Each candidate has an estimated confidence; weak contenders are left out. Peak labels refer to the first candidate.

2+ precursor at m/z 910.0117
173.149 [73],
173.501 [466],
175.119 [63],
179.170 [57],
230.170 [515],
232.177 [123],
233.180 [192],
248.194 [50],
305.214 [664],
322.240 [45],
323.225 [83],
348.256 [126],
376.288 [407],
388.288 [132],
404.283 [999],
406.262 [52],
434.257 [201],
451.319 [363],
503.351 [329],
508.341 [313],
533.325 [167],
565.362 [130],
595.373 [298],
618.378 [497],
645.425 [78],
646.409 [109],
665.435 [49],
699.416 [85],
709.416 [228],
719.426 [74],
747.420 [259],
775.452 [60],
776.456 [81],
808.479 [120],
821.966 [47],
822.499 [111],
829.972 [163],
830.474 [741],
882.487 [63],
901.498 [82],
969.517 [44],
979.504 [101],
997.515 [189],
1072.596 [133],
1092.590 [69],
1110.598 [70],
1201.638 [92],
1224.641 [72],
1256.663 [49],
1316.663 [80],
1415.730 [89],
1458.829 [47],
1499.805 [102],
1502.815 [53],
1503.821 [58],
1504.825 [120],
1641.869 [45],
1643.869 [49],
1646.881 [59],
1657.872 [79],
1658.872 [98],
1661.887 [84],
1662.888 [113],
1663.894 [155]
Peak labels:
451.32  y1 +K[TMTpro]
508.34  y2 +G
595.37  y3 +S
709.42  y4 +N
822.50  y5 +L
1072.60  y7 +YS
1201.64  y8 +E
1316.66  y9 +D
1415.73  y10 +V
404.28  b1 +[TMTpro]-V
503.35  b2 +V
618.38  b3 +D
747.42  b4 +E
997.52  b6 +YS
1110.60  b7 +L
1224.64  b8 +N
979.50  b6-H2O
1092.59  b7-H2O
376.29  a1
719.43  a4
969.52  a6
901.50  parent-NH3 2+
305.21  whole tag
Likeliest peptide: [TMTpro]-VVDEYSLNSGK[TMTpro]
ID confidence: 0.99
Other possibilities: -
PTMs: a TMTpro tag on the N-terminus and a TMTpro tag on K11; Monoisotopic mass: 1818.0020 Da; Share of listed intensity explained: 52%; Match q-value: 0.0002; Protein: Hexokinase-1 (Hk1, P05708); Organism: Rattus norvegicus; Observed mass: 1818.009 Da; Order taken from the database: Y5-S6

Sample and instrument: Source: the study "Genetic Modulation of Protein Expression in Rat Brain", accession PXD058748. The biological material was derived from Rattus norvegicus. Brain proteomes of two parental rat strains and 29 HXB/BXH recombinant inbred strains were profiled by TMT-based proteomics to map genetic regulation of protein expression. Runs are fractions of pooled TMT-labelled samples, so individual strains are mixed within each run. Sample details: material: whole brain. Digestion of the proteins employed trypsin. Measured on Orbitrap Fusion (HCD).